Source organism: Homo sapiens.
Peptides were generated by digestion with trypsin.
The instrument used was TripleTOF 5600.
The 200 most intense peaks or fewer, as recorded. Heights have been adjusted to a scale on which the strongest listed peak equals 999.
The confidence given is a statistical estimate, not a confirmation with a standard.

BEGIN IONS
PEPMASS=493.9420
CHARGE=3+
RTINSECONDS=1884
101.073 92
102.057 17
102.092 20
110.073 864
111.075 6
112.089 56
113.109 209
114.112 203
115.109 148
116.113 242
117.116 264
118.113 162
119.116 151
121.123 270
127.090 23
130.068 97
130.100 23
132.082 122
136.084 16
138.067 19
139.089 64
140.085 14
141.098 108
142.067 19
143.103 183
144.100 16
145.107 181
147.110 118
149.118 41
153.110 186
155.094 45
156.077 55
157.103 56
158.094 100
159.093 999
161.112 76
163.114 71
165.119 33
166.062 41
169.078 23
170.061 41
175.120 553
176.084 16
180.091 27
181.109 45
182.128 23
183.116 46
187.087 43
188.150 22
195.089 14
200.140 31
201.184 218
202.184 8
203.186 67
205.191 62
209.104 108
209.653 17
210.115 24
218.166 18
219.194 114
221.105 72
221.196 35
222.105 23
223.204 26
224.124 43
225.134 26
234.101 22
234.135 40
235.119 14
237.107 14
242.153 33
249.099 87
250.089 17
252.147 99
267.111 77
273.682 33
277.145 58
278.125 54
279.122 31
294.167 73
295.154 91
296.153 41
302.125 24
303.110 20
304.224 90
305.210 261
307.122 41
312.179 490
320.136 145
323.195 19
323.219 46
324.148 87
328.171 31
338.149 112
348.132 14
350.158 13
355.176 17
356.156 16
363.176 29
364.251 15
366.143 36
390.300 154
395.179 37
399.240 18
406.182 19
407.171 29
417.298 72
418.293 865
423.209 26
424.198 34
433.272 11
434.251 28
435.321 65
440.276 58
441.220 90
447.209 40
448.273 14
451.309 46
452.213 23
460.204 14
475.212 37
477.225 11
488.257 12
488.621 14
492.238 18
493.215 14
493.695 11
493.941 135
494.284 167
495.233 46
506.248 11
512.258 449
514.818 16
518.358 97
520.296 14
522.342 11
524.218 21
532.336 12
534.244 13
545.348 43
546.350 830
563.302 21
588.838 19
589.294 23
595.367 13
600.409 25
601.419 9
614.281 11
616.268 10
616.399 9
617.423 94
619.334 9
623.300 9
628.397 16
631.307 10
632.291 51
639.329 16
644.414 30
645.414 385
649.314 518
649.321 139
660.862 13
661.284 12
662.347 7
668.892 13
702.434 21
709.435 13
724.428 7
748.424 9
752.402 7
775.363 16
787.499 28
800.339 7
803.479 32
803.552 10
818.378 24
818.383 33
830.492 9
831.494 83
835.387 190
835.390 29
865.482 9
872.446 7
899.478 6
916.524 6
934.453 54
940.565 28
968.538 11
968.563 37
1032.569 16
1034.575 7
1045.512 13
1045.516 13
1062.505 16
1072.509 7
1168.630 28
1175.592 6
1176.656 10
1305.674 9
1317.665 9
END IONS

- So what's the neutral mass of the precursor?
  With 1.00728 as the proton mass, (m/z − 1.00728) × 3 = 1478.804 Da.

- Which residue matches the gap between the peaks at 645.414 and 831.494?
  Peak-to-peak difference 186.080; matches tryptophan (W), residue mass 186.079.

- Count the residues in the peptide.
  9 residues long.

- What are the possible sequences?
  [+304.2054]-IQVWHAEHR, probability 0.99

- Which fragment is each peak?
  175.120  y1
312.179  y2
441.220  y3
512.258  y4
649.314  y5
835.390  y6
934.453  y7
1062.505  y8
418.293  b1
546.350  b2
645.414  b3
831.494  b4
968.563  b5
520.296  b6^2
1168.630  b7
1305.674  b8
158.094  y1-NH3
294.167  y2-H2O
295.154  y2-NH3
423.209  y3-H2O
424.198  y3-NH3
631.307  y5-H2O
632.291  y5-NH3
818.378  y6-NH3
628.397  b3-NH3
390.300  a1
518.358  a2
617.423  a3
940.565  a5
488.257  prec-NH3^3
493.941  prec^3
181.109  HA-CO internal
209.104  HA internal
395.179  WHA internal
524.218  WHAE internal
110.073  immonium H
159.093  immonium W
305.210  intact tag
113.109  reporter ion
114.112  reporter ion
115.109  reporter ion
116.113  reporter ion
117.116  reporter ion
118.113  reporter ion
119.116  reporter ion
111.075  immonium H isotope

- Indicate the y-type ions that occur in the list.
  y1, y2, y3, y4, y5, y6, y7 and y8.

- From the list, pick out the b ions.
  b1, b2, b3, b4, b5, b6, b7 and b8.

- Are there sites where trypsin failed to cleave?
  Zero.

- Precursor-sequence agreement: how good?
  Compared with the calculated m/z (493.9423), the error amounts to -0.5 ppm.